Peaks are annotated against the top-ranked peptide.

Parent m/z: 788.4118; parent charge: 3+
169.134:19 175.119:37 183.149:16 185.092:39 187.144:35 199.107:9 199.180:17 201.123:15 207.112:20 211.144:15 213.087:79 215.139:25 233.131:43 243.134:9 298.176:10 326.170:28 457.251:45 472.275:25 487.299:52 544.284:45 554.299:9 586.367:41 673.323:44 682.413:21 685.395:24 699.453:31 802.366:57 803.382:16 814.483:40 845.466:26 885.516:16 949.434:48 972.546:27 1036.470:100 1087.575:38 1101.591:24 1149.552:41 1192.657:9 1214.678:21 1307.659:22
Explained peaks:
175.119: y1
457.251: y4
544.284: y5
673.323: y6
802.366: y7
949.434: y8
1036.470: y9
1149.552: y10
472.275: b4
682.413: b6
1101.591: b9
1214.678: b10
183.149: int PL-CO
185.092: int SP
187.144: int TL-CO
201.123: int LS
211.144: int PL
215.139: int TL
243.134: int LE
Plausible peptides: {"KTLEPLYQQLLSFEESPQGR": 0.99}
Modifications: none; Chemical formula: C106H167N27O34; Precursor mass error: -1.4 ppm; Bond coverage: 11 of 19; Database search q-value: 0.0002; Protein match: Regulating synaptic membrane exocytosis protein 2 (Rims2, Q9EQZ7); Position in protein: 1436-1455; Stretches of unproven order: K1-E4, P5-L6, Y7-Q9, P17-G19

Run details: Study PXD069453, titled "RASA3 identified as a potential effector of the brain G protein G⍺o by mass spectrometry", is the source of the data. The sample is from Mus musculus. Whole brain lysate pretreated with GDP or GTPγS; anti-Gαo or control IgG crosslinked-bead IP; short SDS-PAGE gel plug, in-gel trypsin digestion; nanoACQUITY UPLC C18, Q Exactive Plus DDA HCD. Sample conditions: material: whole brain lysate immunoprecipitate; treatment: anti-Gαo IP, GDP; dose: 100 µM nucleotide; extract: gel plug in-gel tryptic digest. The protein sample was treated with trypsin for digestion. Acquisition was done on Q Exactive Plus.